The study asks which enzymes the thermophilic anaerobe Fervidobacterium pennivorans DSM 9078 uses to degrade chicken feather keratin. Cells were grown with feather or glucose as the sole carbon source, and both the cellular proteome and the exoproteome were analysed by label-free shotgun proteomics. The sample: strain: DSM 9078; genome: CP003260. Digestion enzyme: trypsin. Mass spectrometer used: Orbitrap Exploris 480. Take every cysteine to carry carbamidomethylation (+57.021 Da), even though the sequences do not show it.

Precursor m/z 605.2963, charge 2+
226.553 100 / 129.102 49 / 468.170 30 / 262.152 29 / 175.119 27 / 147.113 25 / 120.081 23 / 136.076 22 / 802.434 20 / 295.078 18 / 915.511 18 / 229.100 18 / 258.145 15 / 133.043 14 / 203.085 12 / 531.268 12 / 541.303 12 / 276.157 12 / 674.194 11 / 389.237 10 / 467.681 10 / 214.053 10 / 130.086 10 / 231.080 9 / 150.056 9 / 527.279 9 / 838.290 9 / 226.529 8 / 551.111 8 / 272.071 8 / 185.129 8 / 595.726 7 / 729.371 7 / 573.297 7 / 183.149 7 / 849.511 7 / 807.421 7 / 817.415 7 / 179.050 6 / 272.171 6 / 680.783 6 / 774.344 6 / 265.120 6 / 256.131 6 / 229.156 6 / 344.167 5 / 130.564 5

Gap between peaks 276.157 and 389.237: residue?
The gap comes to 113.080. The residue that fits is leucine or isoleucine (L/I), residue mass 113.084.

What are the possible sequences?
M[Oxidation]M[Oxidation]INEGLLEK - 99%

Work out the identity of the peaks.
147.11 y1; 276.16 y2; 389.24 y3; 802.43 y7; 915.51 y8; 295.08 b2; 129.10 y1-18; 130.09 y1-17; 258.15 y2-18; 231.08 b2-64; 344.17 b3-64; 573.30 precursor-64^2+